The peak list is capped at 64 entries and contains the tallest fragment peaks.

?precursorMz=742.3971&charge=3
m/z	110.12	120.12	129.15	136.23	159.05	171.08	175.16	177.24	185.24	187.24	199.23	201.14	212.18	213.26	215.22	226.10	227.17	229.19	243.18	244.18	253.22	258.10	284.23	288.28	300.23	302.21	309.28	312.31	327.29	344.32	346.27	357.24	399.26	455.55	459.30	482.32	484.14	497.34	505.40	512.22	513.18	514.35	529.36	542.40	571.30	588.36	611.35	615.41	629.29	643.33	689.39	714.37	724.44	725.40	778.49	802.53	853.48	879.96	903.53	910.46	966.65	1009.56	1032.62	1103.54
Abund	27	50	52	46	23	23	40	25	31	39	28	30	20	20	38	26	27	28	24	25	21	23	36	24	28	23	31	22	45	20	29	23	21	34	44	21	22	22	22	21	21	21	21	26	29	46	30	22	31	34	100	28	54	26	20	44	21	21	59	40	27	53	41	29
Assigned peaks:
- y1, 175.16
- y3, 346.27
- y4, 459.30
- y5, 588.36
- y6, 689.39
- y7, 802.53
- y8, 903.53
- y9, 1032.62
- y10, 1103.54
- b3, 357.24
- b5, 529.36
- b8, 853.48
- b9, 910.46
- b10, 1009.56
- b10 2+, 505.40
- y5-NH3, 571.30
- b5-NH3, 512.22
Rank 1: VKEGDPNIGVIAETLTELGNR, low, 50%; alternatively VKEGDPNLGVIAETLTELGNR, low, 50%
The sequence fits with Ile and with Leu.

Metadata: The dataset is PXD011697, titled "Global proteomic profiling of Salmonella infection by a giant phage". Sample details: organism: Salmonella enterica serovar Typhimurium; material: cells; medium: M9CA medium with glucose. Digestion protease: trypsin. Instrument used: Orbitrap Fusion Lumos. Fragment m/z values are accurate only to about 0.5.